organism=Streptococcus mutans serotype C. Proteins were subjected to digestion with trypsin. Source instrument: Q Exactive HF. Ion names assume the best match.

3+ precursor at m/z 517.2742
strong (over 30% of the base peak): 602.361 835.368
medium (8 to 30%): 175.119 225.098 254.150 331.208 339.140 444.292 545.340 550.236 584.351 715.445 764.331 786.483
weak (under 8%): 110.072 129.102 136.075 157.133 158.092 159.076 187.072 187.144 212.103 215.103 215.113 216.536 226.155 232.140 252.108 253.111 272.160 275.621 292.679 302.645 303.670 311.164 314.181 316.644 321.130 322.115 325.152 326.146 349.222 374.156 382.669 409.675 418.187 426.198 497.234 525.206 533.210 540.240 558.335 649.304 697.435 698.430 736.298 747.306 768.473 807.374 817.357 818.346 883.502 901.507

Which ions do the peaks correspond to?
175.119 y1 +R | 232.140 y2 +G | 331.208 y3 +V | 444.292 y4 +I | 545.340 y5 +T | 602.361 y6 +G | 715.445 y7 +I | 786.483 y8 +A | 901.507 y9 +D | 225.098 b2 +SH | 339.140 b3 +N | 550.236 b5 +PN | 275.621 b5++ | 649.304 b6 +V | 325.152 b6++ | 764.331 b7 +D | 382.669 b7++ | 835.368 b8 +A | 418.187 b8++ | 158.092 y1-NH3 | 215.113 y2-NH3 | 314.181 y3-NH3 | 584.351 y6-H2O | 292.679 y6-H2O++ | 697.435 y7-H2O | 349.222 y7-H2O++ | 768.473 y8-H2O | 883.502 y9-H2O | 321.130 b3-H2O | 322.115 b3-NH3 | 533.210 b5-NH3 | 316.644 b6-NH3++ | 747.306 b7-NH3 | 374.156 b7-NH3++ | 817.357 b8-H2O | 818.346 b8-NH3 | 409.675 b8-NH3++ | 807.374 a8 | 159.076 int. GT | 187.072 int. DA | 212.103 int. NP | 215.103 int. VD | 252.108 int. HN | 254.150 int. IGT-H2O | 272.160 int. IGT | 326.146 int. NPN | 426.198 int. PNVD | 497.234 int. PNVDA | 110.072 imm H

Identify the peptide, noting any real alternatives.
SHNPNVDAIGTIVGR
Estimated confidence: high, 99%

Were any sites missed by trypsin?
No.

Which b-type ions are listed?
b2, b3, b5, b6, b7 and b8.

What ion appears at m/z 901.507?
The peak at m/z 901.507 is assigned to y9, which represents the last 9 residues (DAIGTIVGR), charge 1+.

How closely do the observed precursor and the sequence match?
Theoretical m/z 517.2742; mass error -0.1 ppm.